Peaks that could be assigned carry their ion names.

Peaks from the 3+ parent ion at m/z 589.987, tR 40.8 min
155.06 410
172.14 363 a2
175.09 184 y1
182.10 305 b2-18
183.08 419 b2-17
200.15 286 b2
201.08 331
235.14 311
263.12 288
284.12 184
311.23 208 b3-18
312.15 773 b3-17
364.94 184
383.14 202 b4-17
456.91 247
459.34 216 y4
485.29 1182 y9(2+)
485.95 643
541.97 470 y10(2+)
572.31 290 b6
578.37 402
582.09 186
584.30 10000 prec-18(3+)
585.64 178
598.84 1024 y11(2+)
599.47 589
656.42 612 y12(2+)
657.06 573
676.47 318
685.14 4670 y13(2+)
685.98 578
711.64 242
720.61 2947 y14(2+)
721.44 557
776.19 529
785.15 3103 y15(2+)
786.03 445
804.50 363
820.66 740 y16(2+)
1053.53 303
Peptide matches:
  QAEAGDNIGALLRGVQR (prob. 0.99)
Modifications: none | Formula: C73H126N26O25 | Calculated monoisotopic mass: 1766.9387 Da | Intensity explained: 78% | Cleavages seen: 10 of 16 | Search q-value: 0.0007 | Organism: Ruminiclostridium cellulolyticum | Measured neutral mass: 1766.939 Da | Termini: one end was not made by the enzyme | Residues whose order the peaks leave open: G9-R13, G14-Q16

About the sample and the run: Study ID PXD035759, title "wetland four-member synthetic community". Digestion was done with trypsin. Spectra from LTQ Orbitrap Elite, fragmentation method HCD. Fragments were measured at unit resolution, so match them within 0.5 m/z.